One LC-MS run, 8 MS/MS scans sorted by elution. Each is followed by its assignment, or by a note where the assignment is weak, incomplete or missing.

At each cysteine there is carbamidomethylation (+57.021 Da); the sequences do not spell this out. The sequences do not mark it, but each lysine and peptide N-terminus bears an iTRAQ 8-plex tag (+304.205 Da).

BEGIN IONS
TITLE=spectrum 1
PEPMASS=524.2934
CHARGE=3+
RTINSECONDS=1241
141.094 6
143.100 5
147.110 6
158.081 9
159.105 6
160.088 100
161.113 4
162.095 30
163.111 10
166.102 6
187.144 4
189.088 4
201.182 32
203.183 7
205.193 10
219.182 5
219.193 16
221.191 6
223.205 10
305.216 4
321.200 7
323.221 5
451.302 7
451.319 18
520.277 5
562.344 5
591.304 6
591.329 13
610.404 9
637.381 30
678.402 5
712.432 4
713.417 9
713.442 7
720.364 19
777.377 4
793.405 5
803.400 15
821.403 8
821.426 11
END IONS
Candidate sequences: not identified

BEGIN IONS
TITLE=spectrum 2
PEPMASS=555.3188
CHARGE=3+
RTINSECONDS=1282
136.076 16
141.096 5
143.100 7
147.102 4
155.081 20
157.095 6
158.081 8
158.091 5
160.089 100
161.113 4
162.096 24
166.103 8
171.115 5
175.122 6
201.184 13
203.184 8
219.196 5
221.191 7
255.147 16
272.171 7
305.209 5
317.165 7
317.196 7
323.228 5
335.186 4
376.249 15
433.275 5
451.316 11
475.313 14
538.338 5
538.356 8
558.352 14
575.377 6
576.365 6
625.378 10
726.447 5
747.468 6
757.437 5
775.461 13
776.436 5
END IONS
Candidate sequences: unknown

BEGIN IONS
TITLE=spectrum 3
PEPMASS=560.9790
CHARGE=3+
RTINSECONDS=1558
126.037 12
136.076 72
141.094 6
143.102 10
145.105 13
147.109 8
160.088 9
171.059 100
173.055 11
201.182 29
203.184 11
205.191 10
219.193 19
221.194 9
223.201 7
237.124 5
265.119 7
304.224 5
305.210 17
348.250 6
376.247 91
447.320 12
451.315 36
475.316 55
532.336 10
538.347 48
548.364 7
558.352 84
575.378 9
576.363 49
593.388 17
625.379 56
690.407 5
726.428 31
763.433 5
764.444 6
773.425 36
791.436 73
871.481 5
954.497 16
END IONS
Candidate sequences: none found

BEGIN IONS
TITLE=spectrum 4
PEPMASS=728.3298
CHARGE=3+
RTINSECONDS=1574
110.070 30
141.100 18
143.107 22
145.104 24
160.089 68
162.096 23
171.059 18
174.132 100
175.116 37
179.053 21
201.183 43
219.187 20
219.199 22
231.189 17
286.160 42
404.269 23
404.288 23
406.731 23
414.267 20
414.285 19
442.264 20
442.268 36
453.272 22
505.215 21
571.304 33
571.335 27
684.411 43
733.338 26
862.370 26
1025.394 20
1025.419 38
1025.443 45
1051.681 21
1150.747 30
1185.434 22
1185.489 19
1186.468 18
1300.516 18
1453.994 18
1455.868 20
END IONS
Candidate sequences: unassigned

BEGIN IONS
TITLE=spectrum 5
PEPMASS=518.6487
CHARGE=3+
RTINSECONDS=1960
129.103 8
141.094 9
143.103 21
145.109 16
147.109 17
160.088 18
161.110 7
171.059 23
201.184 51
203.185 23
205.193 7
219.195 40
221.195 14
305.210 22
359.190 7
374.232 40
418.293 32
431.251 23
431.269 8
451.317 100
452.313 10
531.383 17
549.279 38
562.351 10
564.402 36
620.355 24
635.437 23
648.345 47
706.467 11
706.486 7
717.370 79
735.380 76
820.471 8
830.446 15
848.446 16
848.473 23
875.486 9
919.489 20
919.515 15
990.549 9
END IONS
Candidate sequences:
1. SEILENIK, probability 25%
2. LDETGVALK, probability 15%
3. something else, probability 60%
The evidence is split between these peptides.
Peak labels, taking the likeliest candidate:
451.317: y1
564.402: y2
990.549: b6
305.210: whole tag

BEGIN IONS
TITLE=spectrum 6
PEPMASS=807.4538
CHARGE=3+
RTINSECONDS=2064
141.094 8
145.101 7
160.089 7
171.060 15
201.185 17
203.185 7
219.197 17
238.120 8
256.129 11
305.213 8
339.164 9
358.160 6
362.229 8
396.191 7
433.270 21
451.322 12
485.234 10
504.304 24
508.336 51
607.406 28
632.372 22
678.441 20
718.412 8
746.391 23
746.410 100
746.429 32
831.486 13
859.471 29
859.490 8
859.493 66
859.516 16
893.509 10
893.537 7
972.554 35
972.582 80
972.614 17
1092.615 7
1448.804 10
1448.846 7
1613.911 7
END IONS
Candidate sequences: no peptide assigned

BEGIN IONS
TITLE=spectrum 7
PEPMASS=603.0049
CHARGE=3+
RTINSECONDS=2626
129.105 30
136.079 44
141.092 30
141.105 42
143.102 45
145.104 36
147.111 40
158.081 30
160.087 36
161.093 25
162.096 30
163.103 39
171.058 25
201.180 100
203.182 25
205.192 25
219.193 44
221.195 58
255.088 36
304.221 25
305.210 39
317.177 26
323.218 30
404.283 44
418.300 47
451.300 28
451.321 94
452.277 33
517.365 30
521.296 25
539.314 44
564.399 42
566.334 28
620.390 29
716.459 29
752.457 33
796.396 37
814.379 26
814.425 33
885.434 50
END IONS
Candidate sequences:
1. FSMGSAVAGMLK, probability 85%
2. something else, probability 15%
Theoretical neutral mass: 1805.9993 Da; Species: Mus musculus
Peak labels:
451.321: y1
564.399: y2
752.457: y4
452.277: b1
539.314: b2
885.434: b6
521.296: b2-H2O
796.396: b5-H2O
305.210: whole tag

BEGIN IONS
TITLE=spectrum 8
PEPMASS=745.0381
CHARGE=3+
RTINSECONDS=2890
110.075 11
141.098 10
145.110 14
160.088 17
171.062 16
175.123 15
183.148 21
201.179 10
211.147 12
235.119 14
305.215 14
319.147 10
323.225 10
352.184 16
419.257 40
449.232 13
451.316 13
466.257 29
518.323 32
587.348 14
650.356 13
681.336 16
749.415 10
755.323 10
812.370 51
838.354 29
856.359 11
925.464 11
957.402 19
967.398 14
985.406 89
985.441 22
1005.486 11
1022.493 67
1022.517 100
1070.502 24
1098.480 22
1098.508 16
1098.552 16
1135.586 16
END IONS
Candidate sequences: unknown

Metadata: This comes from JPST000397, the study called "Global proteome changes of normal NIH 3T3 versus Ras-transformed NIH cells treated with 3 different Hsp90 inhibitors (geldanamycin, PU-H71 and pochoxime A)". The sample was obtained from Mus musculus. An isogenic pair of normal and Ras-transformed NIH-3T3 mouse fibroblasts was used to test how three chemically different Hsp90 inhibitors (geldanamycin, PU-H71, pochoxime A) change the proteome, and whether transformed cells are more sensitive. Cells were treated at IC25 doses or with DMSO for 24 h, and the eight conditions were multiplexed with iTRAQ 8-plex in three biological experiments, each fractionated before LC-MS/MS. Experimental condition: material: cultured fibroblast cells; time: 24 h treatment; medium: DMEM with 10% fetal bovine serum; mixed in run: normal NIH-3T3 and Ras-transformed NIH-3T3 cells treated with vehicle (DMSO), geldanamycin, PU-H71 or pochoxime A. Protease used: trypsin. These spectra were measured on TripleTOF 5600.